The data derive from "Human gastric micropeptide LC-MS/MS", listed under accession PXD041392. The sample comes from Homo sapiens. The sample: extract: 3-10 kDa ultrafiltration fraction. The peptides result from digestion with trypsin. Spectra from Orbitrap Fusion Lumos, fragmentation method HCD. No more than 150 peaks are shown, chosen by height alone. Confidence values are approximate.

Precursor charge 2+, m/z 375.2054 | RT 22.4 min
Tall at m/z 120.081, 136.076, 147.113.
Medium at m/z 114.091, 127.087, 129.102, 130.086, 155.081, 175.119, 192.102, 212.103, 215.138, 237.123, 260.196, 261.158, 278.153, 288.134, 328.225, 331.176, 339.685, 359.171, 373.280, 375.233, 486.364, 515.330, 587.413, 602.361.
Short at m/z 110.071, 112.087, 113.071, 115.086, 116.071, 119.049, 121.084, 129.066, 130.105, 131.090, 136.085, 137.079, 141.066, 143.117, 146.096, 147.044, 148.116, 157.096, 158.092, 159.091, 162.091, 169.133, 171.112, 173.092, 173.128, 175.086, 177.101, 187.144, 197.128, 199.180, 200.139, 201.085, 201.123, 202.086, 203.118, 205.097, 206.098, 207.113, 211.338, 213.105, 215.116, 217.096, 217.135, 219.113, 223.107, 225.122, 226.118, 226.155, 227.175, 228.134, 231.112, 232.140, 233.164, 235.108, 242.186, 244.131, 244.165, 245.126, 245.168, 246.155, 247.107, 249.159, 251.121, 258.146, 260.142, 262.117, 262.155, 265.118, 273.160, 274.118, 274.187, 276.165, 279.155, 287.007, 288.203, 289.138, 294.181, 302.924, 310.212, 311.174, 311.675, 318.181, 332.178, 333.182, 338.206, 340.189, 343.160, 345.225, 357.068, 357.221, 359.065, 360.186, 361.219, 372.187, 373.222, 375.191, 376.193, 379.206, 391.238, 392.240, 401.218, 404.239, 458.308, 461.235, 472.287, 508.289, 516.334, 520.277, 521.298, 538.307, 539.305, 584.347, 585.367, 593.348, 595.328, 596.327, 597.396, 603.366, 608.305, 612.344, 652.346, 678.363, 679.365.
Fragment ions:
- y(1) +K, 147.113
- y(2) +M, 278.153
- y(3) +L, 391.238
- y(4) +F, 538.307
- y(5) +G, 595.328
- y(6) +G, 652.346
- b(2) +[+26.0157]-AG, 155.081
- b(3) +G, 212.103
- b(4) +F, 359.171
- y(1)-H2O, 129.102
- y(1)-NH3, 130.086
- y(2)-H2O, 260.142
- a(2), 127.087
- a(4), 331.176
- internal GGF, 262.117
- internal GFL, 318.181
- F immonium, 120.081
- F immonium M+1, 121.084
- y(1)-H2O M+1, 130.105
- y(1)-NH3 M+1, 131.090
- y(1) M+1, 148.116
- b(3) M+1, 213.105
- y(2) M+1, 279.155
- a(4) M+1, 332.178
- a(4) M+2, 333.182
- y(3) M+1, 392.240
- y(5) M+1, 596.327
Best match: [+26.0157]-AGGFLMK - leaning, 80%
Observed mass: 748.396 Da